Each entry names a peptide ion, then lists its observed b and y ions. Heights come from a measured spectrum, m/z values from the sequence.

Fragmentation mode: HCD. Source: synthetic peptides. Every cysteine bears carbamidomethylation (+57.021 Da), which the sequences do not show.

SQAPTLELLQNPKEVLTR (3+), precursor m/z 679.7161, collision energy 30
175.119,6 [y1]|216.098,97 [b2]|276.167,4 [y2]|287.135,35 [b3]|389.251,6 [y3]
478.780,47 [y8++]|488.319,6 [y4]|542.809,2 [y9++]|599.351,2 [y10++]|617.362,7 [y5]
655.893,3 [y11++]|720.414,4 [y12++]|727.362,4 [b7]|776.956,5 [y13++]|827.480,3 [y14++]
840.446,5 [b8]|876.007,36 [y15++]|911.525,24 [y16++]|953.530,3 [b9]|956.552,100 [y8]
1084.611,33 [y9]|1197.695,17 [y10]|1310.779,6 [y11]|1439.822,3 [y12]

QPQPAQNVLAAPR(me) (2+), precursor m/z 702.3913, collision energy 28
189.135,4 [y1]|226.119,8 [b2]|286.187,26 [y2]|354.177,16 [b3]|357.224,28 [y3]
428.262,29 [y4]|522.267,3 [b5]|525.806,60 [y10++]|541.346,44 [y5]|589.836,3 [y11++]
638.362,3 [y12++]|640.414,22 [y6]|754.457,48 [y7]|882.516,34 [y8]|953.553,13 [y9]
1050.605,100 [y10]|1178.664,33 [y11]

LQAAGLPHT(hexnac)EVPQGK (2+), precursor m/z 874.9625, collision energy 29
147.113,4 [y1]|204.134,17 [y2]|242.150,45 [b2]|313.187,45 [b3]|332.193,3 [y3]
384.224,5 [b4]|429.246,100 [y4]|441.246,20 [b5]|528.314,14 [y5]|554.330,31 [b6]
718.873,4 [y12++]|818.420,4 [y14++]|1195.595,53 [y9]|1320.679,5 [b11]

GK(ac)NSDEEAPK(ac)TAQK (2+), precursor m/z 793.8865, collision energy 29
147.113,10 [y1]|228.134,24 [b2]|275.171,11 [y2]|342.177,14 [b3]|346.208,18 [y3]
429.209,9 [b4]|447.256,20 [y4]|544.236,27 [b5]|617.362,5 [y5]|656.804,2 [b12++]
673.279,6 [b6]|714.414,100 [y6]|802.321,10 [b7]|873.358,23 [b8]|914.494,24 [y8]
1043.537,29 [y9]|1140.517,9 [b10]|1158.564,22 [y10]|1241.564,2 [b11]|1245.596,33 [y11]
1312.602,2 [b12]|1359.639,26 [y12]|1440.660,2 [b13]

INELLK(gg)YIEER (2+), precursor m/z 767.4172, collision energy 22
175.119,21 [y1]|228.134,18 [b2]|304.162,30 [y2]|357.177,41 [b3]|433.204,56 [y3]
470.261,39 [b4]|546.288,37 [y4]|583.345,31 [b5]|653.854,44 [y9++]|709.352,72 [y5]
710.875,50 [y10++]|825.483,50 [b6]|951.489,100 [y6]|988.546,21 [b7]|1064.573,81 [y7]
1101.630,46 [b8]|1177.658,27 [y8]|1230.673,23 [b9]|1306.700,22 [y9]

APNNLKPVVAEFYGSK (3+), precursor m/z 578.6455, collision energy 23
147.113,8 [y1]|169.097,23 [b2]|234.145,4 [y2]|283.140,4 [b3]|291.166,15 [y3]
301.153,4 [y5++]|368.211,12 [b7++]|397.183,12 [b4]|401.193,31 [y7++]|417.745,58 [b8++]
450.727,23 [y8++]|454.230,23 [y4]|467.279,58 [b9++]|502.798,31 [b10++]|510.267,69 [b5]
548.787,69 [y10++]|567.319,38 [b11++]|601.298,54 [y5]|612.835,23 [y11++]|638.362,19 [b6]
640.854,8 [b12++]|669.377,12 [y12++]|726.398,19 [y13++]|730.341,54 [y6]|783.420,81 [y14++]
801.378,100 [y7]|831.946,19 [y15++]|834.483,15 [b8]|900.446,38 [y8]|933.552,15 [b9]
1096.567,15 [y10]

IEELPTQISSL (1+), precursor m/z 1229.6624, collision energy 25
243.134,2 [b2]|372.177,8 [b3]|485.261,8 [b4]|547.309,5 [y5]|582.313,3 [b5]
683.361,3 [b6]|745.409,100 [y7]|811.420,40 [b7]|858.493,13 [y8]|924.504,54 [b8]
987.536,4 [y9]|1011.536,11 [b9]|1098.568,7 [b10]

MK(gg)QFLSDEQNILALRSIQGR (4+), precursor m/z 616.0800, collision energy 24
325.160,2 [b4++]|358.712,2 [y6++]|360.199,3 [y3]|374.186,7 [b2]|381.702,9 [b5++]
415.254,7 [y7++]|425.218,6 [b6++]|450.772,22 [y8++]|456.941,5 [y12+++]|482.731,8 [b7++]
499.955,5 [y13+++]|502.244,8 [b3]|507.314,84 [y9++]|538.297,3 [y14+++]|547.253,10 [b8++]
560.315,2 [y5]|563.856,39 [y10++]|567.308,9 [y15+++]|605.002,3 [y16+++]|611.282,6 [b9++]
620.878,94 [y11++]|649.313,36 [b4]|668.304,9 [b10++]|684.907,60 [y12++]|724.846,6 [b11++]
749.428,32 [y13++]|762.397,28 [b5]|777.424,3 [y19+++]|806.942,42 [y14++]|849.429,10 [b6]
850.458,100 [y15++]|907.000,5 [y16++]|964.456,9 [b7]|1093.498,6 [b8]|1221.557,1 [b9]
1335.600,2 [b10]

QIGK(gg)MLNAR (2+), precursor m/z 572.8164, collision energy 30
175.119,17 [y1]|242.150,10 [b2]|246.156,11 [y2]|299.171,7 [b3]|360.199,30 [y3]
393.221,5 [b6++]|423.734,10 [y6++]|452.245,22 [y7++]|473.283,40 [y4]|508.787,7 [y8++]
604.324,94 [y5]|785.434,19 [b6]|846.461,13 [y6]|903.483,100 [y7]|1016.567,6 [y8]

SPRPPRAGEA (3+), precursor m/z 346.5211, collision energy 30
171.100,2 [b3++]|341.193,22 [b3]|346.204,21 [b6++]|381.722,6 [b7++]|410.233,51 [b8++]
427.236,16 [y8++]|474.754,98 [b9++]|475.762,100 [y9++]|600.310,7 [y6]|697.363,23 [y7]

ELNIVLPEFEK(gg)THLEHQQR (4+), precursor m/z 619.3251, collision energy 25
243.134,5 [b2]|357.177,5 [b3]|470.261,3 [b4]|522.931,2 [y11+++]|524.768,1 [y8++]
568.295,1 [y4]|569.329,3 [b5]|598.296,100 [y13+++]|635.990,36 [y14+++]|636.335,36 [b15+++]
645.837,2 [y9++]|669.013,8 [y15+++]|682.413,1 [b6]|697.338,2 [y5]|706.708,2 [y16+++]
710.358,5 [y10++]|744.722,2 [y17+++]|783.892,10 [y11++]|810.422,1 [y6]|848.414,6 [y12++]
896.940,54 [y13++]|953.482,8 [y14++]|953.999,7 [b15++]|1003.016,10 [y15++]